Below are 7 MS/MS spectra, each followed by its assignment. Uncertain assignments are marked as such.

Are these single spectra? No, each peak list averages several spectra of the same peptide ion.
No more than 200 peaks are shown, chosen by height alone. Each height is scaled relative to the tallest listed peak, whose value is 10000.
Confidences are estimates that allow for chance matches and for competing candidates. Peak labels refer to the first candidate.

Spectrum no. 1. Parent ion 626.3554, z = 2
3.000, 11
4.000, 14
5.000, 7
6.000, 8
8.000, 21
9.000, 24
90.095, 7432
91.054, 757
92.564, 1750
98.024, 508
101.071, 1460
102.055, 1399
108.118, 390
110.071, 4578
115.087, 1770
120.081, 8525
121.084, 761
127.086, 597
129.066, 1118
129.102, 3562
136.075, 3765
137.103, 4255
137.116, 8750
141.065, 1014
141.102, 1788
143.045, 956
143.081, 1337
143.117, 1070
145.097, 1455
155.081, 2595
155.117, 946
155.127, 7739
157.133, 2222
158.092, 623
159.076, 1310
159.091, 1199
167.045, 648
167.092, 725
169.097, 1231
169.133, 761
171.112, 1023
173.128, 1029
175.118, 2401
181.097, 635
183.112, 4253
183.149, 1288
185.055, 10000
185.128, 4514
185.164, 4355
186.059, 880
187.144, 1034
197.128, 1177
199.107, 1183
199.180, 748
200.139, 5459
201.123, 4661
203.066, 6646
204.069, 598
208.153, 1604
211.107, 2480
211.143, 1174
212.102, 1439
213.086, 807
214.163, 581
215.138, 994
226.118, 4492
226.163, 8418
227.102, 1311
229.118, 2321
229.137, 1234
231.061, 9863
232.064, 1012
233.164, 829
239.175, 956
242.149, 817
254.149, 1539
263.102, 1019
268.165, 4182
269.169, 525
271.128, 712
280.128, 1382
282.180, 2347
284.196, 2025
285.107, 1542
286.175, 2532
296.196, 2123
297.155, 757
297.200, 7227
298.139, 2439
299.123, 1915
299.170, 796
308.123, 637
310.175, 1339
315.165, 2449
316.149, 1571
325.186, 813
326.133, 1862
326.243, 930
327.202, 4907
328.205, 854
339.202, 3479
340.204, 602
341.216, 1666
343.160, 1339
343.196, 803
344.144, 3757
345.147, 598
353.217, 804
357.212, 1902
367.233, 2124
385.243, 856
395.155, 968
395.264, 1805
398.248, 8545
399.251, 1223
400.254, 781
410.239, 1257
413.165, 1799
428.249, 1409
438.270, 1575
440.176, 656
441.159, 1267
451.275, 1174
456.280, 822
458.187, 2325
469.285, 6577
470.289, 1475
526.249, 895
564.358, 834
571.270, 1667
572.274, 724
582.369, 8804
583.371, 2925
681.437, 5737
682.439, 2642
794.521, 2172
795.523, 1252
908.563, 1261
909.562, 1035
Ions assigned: {"155.13": "y1", "226.16": "y2", "297.20": "y3", "398.25": "y4", "469.29": "y5", "582.37": "y6", "681.44": "y7", "794.52": "y8", "908.56": "y9", "231.06": "b2", "344.14": "b3", "458.19": "b4", "571.27": "b5", "137.12": "y1-H2O", "208.15": "y2-H2O", "451.28": "y5-H2O", "564.36": "y6-H2O", "326.13": "b3-H2O", "440.18": "b4-H2O", "441.16": "b4-NH3", "203.07": "a2", "316.15": "a3", "268.17": "internal LAT-H2O", "284.20": "internal VLA", "286.18": "internal LAT", "315.17": "internal ATAA", "326.24": "internal LVL", "327.20": "internal NLV", "341.22": "internal LNL", "343.16": "internal DLN", "357.21": "internal LATA", "385.24": "internal VLAT", "204.07": "a2 isotope", "232.06": "b2 isotope", "269.17": "internal LAT-H2O isotope", "328.21": "internal NLV isotope", "345.15": "b3 isotope", "399.25": "y4 isotope", "470.29": "y5 isotope", "572.27": "b5 isotope", "583.37": "y6 isotope", "682.44": "y7 isotope", "795.52": "y8 isotope", "909.56": "y9 isotope"}
Peptide: DDLNLVLATAAK[Label:13C(6)15N(2)]
Posterior probability: 0.99
Also possible: -
Modifications: a heavy SILAC label on K12
Chemical formula: C48[13C]6H94N12[15N]2O19
Backbone bonds with an ion: 10 of 11

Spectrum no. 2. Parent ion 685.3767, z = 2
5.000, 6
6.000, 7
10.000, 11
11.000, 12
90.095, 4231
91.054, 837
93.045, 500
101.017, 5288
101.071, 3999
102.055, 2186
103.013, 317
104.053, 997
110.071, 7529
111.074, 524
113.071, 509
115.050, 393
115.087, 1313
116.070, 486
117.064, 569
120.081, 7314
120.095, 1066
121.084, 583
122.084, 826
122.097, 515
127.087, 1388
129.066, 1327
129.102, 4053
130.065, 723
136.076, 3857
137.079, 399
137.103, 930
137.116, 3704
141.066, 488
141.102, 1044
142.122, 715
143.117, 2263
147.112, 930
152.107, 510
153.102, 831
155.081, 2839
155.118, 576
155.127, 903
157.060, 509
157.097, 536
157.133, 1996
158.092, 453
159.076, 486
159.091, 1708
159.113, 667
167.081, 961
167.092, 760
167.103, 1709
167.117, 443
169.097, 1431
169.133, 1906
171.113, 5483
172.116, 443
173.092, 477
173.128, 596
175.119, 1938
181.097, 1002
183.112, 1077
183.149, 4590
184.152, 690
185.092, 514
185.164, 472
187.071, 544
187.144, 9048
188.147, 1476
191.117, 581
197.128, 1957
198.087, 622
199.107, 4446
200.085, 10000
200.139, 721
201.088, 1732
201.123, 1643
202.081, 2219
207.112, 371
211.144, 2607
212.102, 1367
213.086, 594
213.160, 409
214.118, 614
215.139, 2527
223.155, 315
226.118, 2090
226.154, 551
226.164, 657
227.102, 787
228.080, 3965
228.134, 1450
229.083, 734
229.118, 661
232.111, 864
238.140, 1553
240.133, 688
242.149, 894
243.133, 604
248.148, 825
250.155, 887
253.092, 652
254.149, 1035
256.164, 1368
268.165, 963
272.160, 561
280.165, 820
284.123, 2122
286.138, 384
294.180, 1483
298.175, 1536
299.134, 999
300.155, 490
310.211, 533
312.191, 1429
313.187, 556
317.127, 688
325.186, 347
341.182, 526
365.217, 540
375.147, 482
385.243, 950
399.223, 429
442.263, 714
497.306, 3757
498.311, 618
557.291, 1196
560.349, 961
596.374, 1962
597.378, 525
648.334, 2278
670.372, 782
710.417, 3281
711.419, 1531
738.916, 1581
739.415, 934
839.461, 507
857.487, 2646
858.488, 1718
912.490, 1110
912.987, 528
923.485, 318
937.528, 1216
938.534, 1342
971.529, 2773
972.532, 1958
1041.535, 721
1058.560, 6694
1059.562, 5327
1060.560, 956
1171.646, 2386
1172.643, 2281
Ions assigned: {"256.16": "y2", "497.31": "y5", "596.37": "y6", "710.42": "y7", "857.49": "y8", "971.53": "y9", "1058.56": "y10", "1171.65": "y11", "199.11": "b2", "312.19": "b3", "399.22": "b4", "167.12": "y1-H2O", "1041.54": "y10-NH3", "181.10": "b2-H2O", "294.18": "b3-H2O", "171.11": "a2", "228.13": "internal VGA", "242.15": "internal GAI", "280.17": "internal PLS-H2O", "298.18": "internal PLS", "313.19": "internal GAIA", "120.08": "imm. F", "121.08": "imm. F isotope", "172.12": "a2 isotope", "498.31": "y5 isotope", "597.38": "y6 isotope", "711.42": "y7 isotope", "858.49": "y8 isotope", "972.53": "y9 isotope", "1059.56": "y10 isotope", "1060.56": "y10 2nd isotope", "1172.64": "y11 isotope"}
Peptide: TPLSNFNVGAIAR[Label:13C(6)15N(4)]
Posterior probability: 0.99
Also possible: -
Modifications: a heavy SILAC label on R13
Chemical formula: C54[13C]6H98N14[15N]4O18
Backbone bonds with an ion: 8 of 12

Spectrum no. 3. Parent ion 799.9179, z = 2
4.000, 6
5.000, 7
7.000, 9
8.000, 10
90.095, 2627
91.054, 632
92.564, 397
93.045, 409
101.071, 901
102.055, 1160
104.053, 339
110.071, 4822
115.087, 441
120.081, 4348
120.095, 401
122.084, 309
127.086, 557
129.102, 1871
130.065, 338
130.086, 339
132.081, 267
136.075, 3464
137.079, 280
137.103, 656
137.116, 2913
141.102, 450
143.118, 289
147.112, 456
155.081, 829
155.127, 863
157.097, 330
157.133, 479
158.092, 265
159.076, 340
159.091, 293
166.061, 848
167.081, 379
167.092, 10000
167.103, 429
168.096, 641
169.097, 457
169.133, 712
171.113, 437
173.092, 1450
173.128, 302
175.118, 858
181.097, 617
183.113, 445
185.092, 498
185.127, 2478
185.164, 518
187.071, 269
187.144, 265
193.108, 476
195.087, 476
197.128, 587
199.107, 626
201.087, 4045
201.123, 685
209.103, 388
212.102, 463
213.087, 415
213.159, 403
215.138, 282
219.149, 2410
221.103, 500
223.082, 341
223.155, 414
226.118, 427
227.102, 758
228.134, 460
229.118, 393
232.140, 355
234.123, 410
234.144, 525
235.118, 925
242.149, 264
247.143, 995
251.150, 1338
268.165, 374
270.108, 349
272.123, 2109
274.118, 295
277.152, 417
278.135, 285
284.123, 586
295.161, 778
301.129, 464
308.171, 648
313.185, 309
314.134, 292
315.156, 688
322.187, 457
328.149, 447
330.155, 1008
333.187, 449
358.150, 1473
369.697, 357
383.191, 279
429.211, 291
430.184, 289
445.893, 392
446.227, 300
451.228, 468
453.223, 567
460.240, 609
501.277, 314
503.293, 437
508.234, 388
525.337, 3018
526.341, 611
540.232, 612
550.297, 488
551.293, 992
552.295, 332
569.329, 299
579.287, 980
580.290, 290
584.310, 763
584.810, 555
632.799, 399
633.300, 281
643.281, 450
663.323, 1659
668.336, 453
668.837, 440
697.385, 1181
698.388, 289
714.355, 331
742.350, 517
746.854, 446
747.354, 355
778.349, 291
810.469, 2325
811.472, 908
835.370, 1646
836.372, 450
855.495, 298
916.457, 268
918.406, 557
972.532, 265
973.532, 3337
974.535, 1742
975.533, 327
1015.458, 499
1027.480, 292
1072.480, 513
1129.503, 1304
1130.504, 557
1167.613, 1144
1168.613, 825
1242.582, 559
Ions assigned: {"232.14": "y1", "201.09": "b2", "272.12": "b3", "579.29": "b5", "742.35": "b6", "1027.48": "b9", "173.09": "a2", "551.29": "a5", "714.36": "a6", "101.07": "imm. Q", "102.06": "imm. E", "110.07": "imm. H", "136.08": "imm. Y", "137.08": "imm. Y isotope", "552.30": "a5 isotope", "580.29": "b5 isotope"}
Peptide: AEAIH[Carbamidomethyl]YIGDLVQR[Carbamidomethyl]
Posterior probability: 0.90
Also possible: -
Modifications: carbamidomethylation on H5 and carbamidomethylation on R13
Chemical formula: C70H111N21O22
Backbone bonds with an ion: 6 of 12

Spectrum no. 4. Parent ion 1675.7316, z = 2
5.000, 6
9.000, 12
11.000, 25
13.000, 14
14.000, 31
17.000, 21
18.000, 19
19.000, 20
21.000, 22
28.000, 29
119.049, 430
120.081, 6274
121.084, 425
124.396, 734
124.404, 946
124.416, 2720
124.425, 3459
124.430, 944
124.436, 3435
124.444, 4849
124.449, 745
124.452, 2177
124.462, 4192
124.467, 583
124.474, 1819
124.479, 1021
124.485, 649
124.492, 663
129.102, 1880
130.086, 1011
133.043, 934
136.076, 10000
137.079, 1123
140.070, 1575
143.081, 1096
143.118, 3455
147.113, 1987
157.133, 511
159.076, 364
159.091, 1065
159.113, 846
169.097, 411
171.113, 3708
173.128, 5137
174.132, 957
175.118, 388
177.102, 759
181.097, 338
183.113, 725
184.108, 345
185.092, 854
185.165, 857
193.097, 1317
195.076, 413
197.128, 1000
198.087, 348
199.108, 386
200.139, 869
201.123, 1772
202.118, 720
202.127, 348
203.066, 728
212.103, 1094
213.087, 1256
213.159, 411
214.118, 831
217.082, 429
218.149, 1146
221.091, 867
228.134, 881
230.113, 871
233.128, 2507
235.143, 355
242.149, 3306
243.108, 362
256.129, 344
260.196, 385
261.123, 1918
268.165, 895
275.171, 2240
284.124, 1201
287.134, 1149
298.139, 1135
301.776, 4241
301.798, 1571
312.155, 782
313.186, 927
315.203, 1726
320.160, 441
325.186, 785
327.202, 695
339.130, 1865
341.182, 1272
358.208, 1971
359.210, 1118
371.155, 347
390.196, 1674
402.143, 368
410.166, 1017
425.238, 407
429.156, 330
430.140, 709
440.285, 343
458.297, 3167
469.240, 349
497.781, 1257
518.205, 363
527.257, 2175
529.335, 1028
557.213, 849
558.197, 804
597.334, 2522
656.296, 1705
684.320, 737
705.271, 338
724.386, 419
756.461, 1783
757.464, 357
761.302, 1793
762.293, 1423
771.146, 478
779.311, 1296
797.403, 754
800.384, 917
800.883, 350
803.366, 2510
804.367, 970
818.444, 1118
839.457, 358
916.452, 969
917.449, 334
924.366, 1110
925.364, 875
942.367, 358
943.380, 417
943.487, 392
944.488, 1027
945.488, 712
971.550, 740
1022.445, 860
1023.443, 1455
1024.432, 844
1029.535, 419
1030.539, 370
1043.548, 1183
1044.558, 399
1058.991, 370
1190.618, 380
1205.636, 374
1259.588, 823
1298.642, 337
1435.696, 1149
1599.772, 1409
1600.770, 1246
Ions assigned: {"147.11": "y1", "218.15": "y2", "275.17": "y3", "390.20": "y4", "527.26": "y5", "656.30": "y6", "803.37": "y7", "916.45": "y8", "1029.54": "y9", "1259.59": "y11", "1599.77": "y14", "230.11": "b2", "287.13": "b3", "518.21": "b5", "779.31": "b8", "942.37": "b9", "129.10": "y1-H2O", "130.09": "y1-NH3", "200.14": "y2-H2O", "201.12": "y2-NH3", "212.10": "b2-H2O", "213.09": "b2-NH3", "429.16": "b4-H2O", "430.14": "b4-NH3", "557.21": "b6-H2O", "558.20": "b6-NH3", "705.27": "b7-NH3", "761.30": "b8-H2O", "762.29": "b8-NH3", "924.37": "b9-H2O", "202.12": "a2", "320.16": "internal GYV", "341.18": "internal PDK", "684.32": "internal PDKDDL", "120.08": "imm. F", "133.04": "imm. C(cam)", "136.08": "imm. Y", "121.08": "imm. F isotope", "137.08": "imm. Y isotope", "202.13": "y2-NH3 isotope", "804.37": "y7 isotope", "917.45": "y8 isotope", "925.36": "b9-H2O isotope", "943.38": "b9 isotope", "1030.54": "y9 isotope", "1600.77": "y14 isotope"}
Peptide: QTGC[Carbamidomethyl]AGFGYVLDSVS[Phospho]EPDKDDLLFEHDGAK
Posterior probability: 0.50
Also possible: QTGC[Carbamidomethyl]AGFGYVLDS[Phospho]VSEPDKDDLLFEHDGAK [0.40]
The site of the modification is ambiguous.

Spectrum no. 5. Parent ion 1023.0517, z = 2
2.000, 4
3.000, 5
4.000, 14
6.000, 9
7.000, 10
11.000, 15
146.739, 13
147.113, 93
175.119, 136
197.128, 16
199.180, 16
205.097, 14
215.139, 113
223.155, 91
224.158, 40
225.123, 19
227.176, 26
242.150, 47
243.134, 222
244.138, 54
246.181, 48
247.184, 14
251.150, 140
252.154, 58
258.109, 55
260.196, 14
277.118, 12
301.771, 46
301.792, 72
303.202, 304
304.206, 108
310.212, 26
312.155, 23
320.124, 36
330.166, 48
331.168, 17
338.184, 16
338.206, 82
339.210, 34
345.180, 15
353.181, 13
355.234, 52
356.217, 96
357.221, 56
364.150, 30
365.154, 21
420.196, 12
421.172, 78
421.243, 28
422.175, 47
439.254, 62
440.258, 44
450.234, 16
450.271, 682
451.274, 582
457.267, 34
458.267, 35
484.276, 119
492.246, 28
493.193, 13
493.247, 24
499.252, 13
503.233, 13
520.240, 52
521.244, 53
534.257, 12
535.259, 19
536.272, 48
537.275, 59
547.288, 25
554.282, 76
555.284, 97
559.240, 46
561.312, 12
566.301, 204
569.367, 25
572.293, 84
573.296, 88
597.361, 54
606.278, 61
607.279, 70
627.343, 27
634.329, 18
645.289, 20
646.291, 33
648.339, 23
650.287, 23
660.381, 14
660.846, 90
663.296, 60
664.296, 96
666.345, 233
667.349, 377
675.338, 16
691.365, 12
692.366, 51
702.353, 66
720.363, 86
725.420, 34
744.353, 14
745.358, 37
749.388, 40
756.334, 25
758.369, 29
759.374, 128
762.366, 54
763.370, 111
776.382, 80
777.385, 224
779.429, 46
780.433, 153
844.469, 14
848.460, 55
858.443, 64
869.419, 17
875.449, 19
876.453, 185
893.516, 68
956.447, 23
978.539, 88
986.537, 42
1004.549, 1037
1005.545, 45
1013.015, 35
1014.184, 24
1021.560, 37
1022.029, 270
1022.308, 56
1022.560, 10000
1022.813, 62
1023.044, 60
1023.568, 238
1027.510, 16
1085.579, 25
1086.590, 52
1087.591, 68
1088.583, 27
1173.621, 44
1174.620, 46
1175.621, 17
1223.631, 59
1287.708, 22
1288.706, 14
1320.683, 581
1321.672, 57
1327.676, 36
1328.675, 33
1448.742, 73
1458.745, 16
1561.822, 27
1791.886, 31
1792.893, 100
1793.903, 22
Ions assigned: {"175.12": "y1", "559.24": "y4", "1027.51": "y8", "1223.63": "y10", "1320.68": "y11", "660.85": "y11(2+)", "1448.74": "y12", "1561.82": "y13", "227.18": "b2", "355.23": "b3", "484.28": "b4", "597.36": "b5", "725.42": "b6", "555.28": "y9-NH3(2+)", "338.21": "b3-NH3", "199.18": "a2", "569.37": "a5", "1023.04": "parent(2+)", "339.21": "b3-NH3 isotope", "1321.67": "y11 isotope"}
Peptide: LLQELQPPVQQVISHC[Carbamidomethyl]R
Posterior probability: 0.99
Also possible: -
Modifications: carbamidomethylation on C16
Chemical formula: C89H149N27O26S
Backbone bonds with an ion: 9 of 16

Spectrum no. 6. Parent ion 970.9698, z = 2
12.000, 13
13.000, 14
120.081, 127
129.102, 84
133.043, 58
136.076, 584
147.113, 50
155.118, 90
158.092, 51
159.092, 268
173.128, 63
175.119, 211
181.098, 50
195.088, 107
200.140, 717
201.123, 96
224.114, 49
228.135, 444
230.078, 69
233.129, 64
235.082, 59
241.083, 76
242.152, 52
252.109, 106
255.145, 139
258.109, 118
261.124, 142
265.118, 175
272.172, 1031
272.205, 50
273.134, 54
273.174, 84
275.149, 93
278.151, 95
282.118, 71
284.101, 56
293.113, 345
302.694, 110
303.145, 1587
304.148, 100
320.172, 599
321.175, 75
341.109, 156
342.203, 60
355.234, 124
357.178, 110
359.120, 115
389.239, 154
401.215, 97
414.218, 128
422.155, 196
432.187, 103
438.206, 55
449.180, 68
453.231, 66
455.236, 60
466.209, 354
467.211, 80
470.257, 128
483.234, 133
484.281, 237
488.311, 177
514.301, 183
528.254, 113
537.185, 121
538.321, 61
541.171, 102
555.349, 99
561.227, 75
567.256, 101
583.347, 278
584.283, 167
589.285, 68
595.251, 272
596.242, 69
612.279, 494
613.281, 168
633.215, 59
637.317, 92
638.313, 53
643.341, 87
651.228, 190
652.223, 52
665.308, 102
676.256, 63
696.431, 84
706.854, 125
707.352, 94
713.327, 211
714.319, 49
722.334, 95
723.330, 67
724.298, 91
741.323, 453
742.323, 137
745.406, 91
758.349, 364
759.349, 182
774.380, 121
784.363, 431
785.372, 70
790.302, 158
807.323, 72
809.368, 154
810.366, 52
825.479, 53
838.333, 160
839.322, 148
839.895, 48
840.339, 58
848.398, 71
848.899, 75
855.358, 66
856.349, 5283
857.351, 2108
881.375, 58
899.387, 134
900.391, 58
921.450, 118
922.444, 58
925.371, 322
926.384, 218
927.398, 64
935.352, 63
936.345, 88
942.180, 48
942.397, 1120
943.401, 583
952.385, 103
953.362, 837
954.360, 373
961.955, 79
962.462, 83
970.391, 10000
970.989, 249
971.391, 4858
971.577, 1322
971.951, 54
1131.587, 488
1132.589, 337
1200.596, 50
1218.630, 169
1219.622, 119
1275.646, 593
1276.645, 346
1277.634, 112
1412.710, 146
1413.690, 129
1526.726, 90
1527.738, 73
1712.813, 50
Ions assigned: {"175.12": "y1", "272.17": "y2", "401.22": "y3", "514.30": "y4", "643.34": "y5", "774.38": "y6", "921.45": "y7", "1131.59": "y9", "1218.63": "y10", "1275.65": "y11", "1412.71": "y12", "706.85": "y12(2+)", "1712.81": "y14", "584.28": "b10(2+)", "714.32": "b12(2+)", "158.09": "y1-NH3", "255.15": "y2-NH3", "848.40": "y14-NH3(2+)", "201.12": "a2", "120.08": "imm. F", "159.09": "imm. W", "273.17": "y2 isotope", "707.35": "y12(2+) isotope", "848.90": "y14-NH3(2+) isotope", "922.44": "y7 isotope", "1132.59": "y9 isotope", "1219.62": "y10 isotope", "1276.65": "y11 isotope", "1277.63": "y11 2nd isotope", "1413.69": "y12 isotope"}
Peptide: [Carboxymethyl]-GIWNHGSPLFMEIEPR
Posterior probability: 0.99
Also possible: -
Modifications: carboxymethylation on the N-terminus
Chemical formula: C88H129N23O25S
Backbone bonds with an ion: 12 of 15

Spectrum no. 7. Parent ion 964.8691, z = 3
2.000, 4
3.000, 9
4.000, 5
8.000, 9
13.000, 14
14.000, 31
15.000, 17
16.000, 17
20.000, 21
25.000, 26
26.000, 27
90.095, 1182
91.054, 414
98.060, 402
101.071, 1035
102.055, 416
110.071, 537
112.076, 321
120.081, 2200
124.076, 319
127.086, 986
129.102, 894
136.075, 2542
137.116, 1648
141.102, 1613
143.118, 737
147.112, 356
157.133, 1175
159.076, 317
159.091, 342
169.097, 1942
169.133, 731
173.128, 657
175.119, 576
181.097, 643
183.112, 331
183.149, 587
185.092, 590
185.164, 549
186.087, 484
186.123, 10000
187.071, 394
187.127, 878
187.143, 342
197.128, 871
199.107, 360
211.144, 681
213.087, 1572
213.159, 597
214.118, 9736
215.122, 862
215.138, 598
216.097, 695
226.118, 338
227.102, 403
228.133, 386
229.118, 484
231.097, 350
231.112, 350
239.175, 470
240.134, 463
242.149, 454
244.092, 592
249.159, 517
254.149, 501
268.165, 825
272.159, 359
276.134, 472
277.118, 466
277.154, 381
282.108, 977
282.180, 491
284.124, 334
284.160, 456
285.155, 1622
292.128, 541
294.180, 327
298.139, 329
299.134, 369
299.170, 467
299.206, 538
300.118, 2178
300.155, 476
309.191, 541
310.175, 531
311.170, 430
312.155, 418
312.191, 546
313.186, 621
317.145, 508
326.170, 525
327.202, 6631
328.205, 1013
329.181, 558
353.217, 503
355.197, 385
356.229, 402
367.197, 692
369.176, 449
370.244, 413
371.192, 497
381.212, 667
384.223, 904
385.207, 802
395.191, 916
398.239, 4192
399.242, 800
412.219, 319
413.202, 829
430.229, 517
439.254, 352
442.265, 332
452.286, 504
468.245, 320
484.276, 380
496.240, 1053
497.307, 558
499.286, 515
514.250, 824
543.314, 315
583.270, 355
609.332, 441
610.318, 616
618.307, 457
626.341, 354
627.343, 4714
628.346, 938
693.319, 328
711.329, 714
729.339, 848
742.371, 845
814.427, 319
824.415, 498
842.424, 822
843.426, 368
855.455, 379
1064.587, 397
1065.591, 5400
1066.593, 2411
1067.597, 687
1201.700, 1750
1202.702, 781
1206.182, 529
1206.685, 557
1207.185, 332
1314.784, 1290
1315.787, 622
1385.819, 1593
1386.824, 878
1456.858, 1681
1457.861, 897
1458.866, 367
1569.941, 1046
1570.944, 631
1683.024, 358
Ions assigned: {"175.12": "y1", "214.12": "b2", "327.20": "b3", "398.24": "b4", "497.31": "b5", "309.19": "b3-H2O", "310.18": "b3-NH3", "381.21": "b4-NH3", "186.12": "a2", "299.21": "a3", "370.24": "a4", "228.13": "internal GGL", "244.09": "internal Q[Deamidated]GG", "268.17": "internal AVP", "282.11": "internal PDS-H2O", "300.12": "internal PDS", "312.16": "internal VPD", "413.20": "internal PDSL", "439.25": "internal PLID", "514.25": "internal PDSLT", "187.13": "a2 isotope", "215.12": "b2 isotope", "328.21": "b3 isotope", "399.24": "b4 isotope"}
Peptide: NVIAVPDSLTSQ[Deamidated]LLAALK[Deamidated]PLIDQ[Deamidated]GGLSR
Posterior probability: 0.60
Also possible: -

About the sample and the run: Sample: Escherichia coli. These are HCD spectra.